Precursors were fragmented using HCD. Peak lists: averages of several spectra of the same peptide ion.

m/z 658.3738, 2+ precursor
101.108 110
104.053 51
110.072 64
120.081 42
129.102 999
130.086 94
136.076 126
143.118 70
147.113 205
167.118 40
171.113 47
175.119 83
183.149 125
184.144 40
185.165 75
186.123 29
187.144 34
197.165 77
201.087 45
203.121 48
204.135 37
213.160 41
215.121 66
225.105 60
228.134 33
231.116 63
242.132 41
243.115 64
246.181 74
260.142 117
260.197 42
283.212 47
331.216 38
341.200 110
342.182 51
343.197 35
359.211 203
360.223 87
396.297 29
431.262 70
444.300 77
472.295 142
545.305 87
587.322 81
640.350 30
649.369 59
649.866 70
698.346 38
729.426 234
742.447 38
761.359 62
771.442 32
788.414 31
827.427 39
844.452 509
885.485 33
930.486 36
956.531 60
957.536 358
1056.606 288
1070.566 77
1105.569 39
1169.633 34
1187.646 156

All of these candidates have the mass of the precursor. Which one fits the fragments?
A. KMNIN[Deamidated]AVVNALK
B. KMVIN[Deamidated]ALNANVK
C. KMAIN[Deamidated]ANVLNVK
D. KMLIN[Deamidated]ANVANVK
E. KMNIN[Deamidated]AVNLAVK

Choice B, KMVIN[Deamidated]ALNANVK. Matched fragment ions of the b and y series: 6 for A, 19 for B, 9 for C, 11 for D and 7 for E.

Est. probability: 0.99
Identified fragments: a1 101.108 | immonium M 104.053 | y1-H2O 129.102 | y1-NH3 130.086 | y1 147.113 | internal-VI-CO 185.165 | internal-MV-CO 203.121 | internal-VI 213.160 | internal-LN 228.134 | internal-MV 231.116 | b2-H2O 242.132 | b2-NH3 243.115 | y2 246.181 | b2 260.142 | a3 331.216 | b3-H2O 341.200 | b3-NH3 342.182 | y3-NH3 343.197 | b3 359.211 | y3 360.223 | y4 431.262 | a4 444.300 | b4 472.295 | y5 545.305 | b5 587.322 | b6-H2O 640.350 | precursor-H2O++ 649.369 | precursor-NH3++ 649.866 | y7 729.426 | b7 771.442 | y8-NH3 827.427 | y8 844.452 | b8 885.485 | b9 956.531 | y9 957.536 | y10 1056.606 | b10 1070.566 | b11 1169.633 | y11 1187.646